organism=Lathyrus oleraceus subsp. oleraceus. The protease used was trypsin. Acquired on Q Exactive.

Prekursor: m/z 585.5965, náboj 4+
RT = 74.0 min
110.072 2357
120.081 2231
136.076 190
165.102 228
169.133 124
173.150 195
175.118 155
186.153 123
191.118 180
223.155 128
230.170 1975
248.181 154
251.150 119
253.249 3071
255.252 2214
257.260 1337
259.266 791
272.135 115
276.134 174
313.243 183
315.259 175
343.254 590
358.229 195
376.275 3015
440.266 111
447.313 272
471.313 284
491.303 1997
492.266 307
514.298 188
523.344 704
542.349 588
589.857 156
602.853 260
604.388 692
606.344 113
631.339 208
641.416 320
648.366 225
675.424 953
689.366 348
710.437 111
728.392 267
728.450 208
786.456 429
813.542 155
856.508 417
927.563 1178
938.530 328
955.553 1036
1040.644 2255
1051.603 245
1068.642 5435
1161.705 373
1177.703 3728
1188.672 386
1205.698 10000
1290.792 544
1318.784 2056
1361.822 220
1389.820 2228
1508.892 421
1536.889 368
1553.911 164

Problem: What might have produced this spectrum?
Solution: [TMT6plex]-FDRPPLLHLAFQALDK[TMT6plex]
Reliability: secure
Runners-up: nothing close

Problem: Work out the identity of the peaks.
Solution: 110.072 -> imm(H), 120.081 -> imm(F), 223.155 -> int. LH-CO, 230.170 -> cleaved tag, 251.150 -> int. LH, 272.135 -> int. DR, 276.134 -> int. FQ, 376.275 -> y(1), 440.266 -> b(9)(3+), 491.303 -> y(2), 492.266 -> b(2), 604.388 -> y(3), 631.339 -> b(3)-NH3, 648.366 -> b(3), 675.424 -> y(4), 728.392 -> b(4)-NH3, 786.456 -> y(5)-NH3, 927.563 -> a(6), 938.530 -> b(6)-NH3, 955.553 -> b(6), 1040.644 -> a(7), 1068.642 -> b(7), 1177.703 -> a(8), 1188.672 -> b(8)-NH3, 1205.698 -> b(8), 1290.792 -> a(9), 1318.784 -> b(9), 1361.822 -> a(10), 1389.820 -> b(10), 1508.892 -> a(11), 1536.889 -> b(11)

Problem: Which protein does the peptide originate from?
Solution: E1 ubiquitin-activating enzyme (KIW84_021777, A0A9D4YDA1, Pisum sativum), residues 379 to 394; the same sequence is also encoded elsewhere (other genes: 2).

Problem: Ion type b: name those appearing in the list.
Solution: b2, b3, b6, b7, b8, b9, b10 and b11.